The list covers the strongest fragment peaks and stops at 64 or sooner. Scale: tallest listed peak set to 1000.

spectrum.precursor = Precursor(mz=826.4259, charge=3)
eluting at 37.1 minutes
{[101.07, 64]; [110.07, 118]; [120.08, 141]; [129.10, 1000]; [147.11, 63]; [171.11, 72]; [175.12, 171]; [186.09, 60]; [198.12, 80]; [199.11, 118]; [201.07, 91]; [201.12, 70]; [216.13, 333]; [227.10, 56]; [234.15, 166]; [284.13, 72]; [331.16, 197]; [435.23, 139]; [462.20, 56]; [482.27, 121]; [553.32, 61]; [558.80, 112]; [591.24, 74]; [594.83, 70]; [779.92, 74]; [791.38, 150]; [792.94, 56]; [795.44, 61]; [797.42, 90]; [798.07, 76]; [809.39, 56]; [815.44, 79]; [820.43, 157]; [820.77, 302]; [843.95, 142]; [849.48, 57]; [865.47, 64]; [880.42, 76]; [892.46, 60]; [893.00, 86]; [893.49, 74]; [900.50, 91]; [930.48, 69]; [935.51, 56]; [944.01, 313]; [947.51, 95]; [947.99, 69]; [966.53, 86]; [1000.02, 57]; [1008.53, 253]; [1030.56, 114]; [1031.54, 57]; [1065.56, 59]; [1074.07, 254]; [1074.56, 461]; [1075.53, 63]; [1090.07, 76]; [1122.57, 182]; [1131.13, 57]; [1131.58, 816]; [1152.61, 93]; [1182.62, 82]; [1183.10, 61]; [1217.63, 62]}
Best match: SKDMESIQAIADRIKGLEEESK
Estimated confidence: very likely, 90%
Molecular formula: C103H177N29O39S
Calculated mass: 2476.2479 Da
Mass error: +3.2 ppm
Cleavages seen: 10 of 21
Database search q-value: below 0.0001
Taxon: Akkermansia muciniphila
Fragment ions:
{[101.07, 64] imm Q; [110.07, 118] unknown; [120.08, 141] unknown; [129.10, 1000] y1-H2O; [147.11, 63] y1; [171.11, 72] int. GL; [175.12, 171] unknown; [186.09, 60] unknown; [198.12, 80] b2-H2O; [199.11, 118] b2-NH3; [201.07, 91] unknown; [201.12, 70] int. SI; [216.13, 333] b2; [227.10, 56] unknown; [234.15, 166] y2; [284.13, 72] unknown; [331.16, 197] b3; [435.23, 139] unknown; [462.20, 56] b4; [482.27, 121] unknown; [553.32, 61] unknown; [558.80, 112] unknown; [591.24, 74] b5; [594.83, 70] y10 2+; [779.92, 74] y14 2+; [791.38, 150] y7; [792.94, 56] unknown; [795.44, 61] unknown; [797.42, 90] unknown; [798.07, 76] unknown; [809.39, 56] unknown; [815.44, 79] unknown; [820.43, 157] prec-H2O 3+; [820.77, 302] prec-H2O 3+ iso1; [843.95, 142] b15 2+; [849.48, 57] unknown; [865.47, 64] unknown; [880.42, 76] unknown; [892.46, 60] unknown; [893.00, 86] unknown; [893.49, 74] unknown; [900.50, 91] y16 2+; [930.48, 69] unknown; [935.51, 56] y17-NH3 2+; [944.01, 313] y17 2+; [947.51, 95] unknown; [947.99, 69] unknown; [966.53, 86] unknown; [1000.02, 57] y18-NH3 2+; [1008.53, 253] y18 2+; [1030.56, 114] unknown; [1031.54, 57] unknown; [1065.56, 59] y19-NH3 2+; [1074.07, 254] y19 2+; [1074.56, 461] y19 2+ iso1; [1075.53, 63] unknown; [1090.07, 76] unknown; [1122.57, 182] b20 2+; [1131.13, 57] unknown; [1131.58, 816] y20 2+; [1152.61, 93] unknown; [1182.62, 82] unknown; [1183.10, 61] unknown; [1217.63, 62] unknown}

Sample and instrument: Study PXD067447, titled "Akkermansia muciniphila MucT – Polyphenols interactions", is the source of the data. Material from Akkermansia muciniphila ATCC BAA-835 was analysed. Conditions of this sample: strain: MucT (ATCC BAA-835); material: cells; medium: basal medium; treatment: vehicle control; time: 12 h. Proteins were digested with trypsin. Spectra from Orbitrap Exploris 480, fragmentation method HCD.